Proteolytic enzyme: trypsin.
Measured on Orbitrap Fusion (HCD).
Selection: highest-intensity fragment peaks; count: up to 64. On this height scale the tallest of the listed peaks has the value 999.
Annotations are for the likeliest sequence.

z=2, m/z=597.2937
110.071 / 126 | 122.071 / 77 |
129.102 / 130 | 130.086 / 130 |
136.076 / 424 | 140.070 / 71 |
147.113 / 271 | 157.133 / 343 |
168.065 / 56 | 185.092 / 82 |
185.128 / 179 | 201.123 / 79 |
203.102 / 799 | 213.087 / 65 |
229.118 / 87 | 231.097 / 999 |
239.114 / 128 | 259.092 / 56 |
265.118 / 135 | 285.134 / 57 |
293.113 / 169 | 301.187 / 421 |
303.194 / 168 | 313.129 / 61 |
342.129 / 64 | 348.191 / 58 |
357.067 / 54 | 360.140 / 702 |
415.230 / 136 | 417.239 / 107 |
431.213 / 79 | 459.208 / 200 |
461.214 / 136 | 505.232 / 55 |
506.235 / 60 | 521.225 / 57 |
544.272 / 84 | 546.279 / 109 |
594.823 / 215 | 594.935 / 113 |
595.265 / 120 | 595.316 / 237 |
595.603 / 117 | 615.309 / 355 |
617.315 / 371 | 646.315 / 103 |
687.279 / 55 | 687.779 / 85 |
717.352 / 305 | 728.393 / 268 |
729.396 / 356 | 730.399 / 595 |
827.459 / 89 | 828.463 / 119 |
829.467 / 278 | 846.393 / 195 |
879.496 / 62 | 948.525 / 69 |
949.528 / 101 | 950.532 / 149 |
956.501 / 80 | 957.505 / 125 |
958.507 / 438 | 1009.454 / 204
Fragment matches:
ion	m/z
y1+ +K	147.113
y7+	646.315
y8+ +A	717.352
y9+ +E	846.393
y10+ +Y	1009.454
y10++	505.232
b2+ +AL	185.128
b3+ +Y	348.191
y1-H2O+	129.102
y1-NH3+	130.086
y2-NH3+	201.123
a2+	157.133
imm Y	136.076
Assignment: ALYEANDAAGAK
Match probability: 99%
Lower-ranked matches: nothing close
Molecular formula: C51H80N14O19; Monoisotopic mass: 1192.5724 Da; Precursor error: +0.4 ppm; Cleavages seen: 5 of 11; Order not shown by the fragments: A1-L2, N6-A11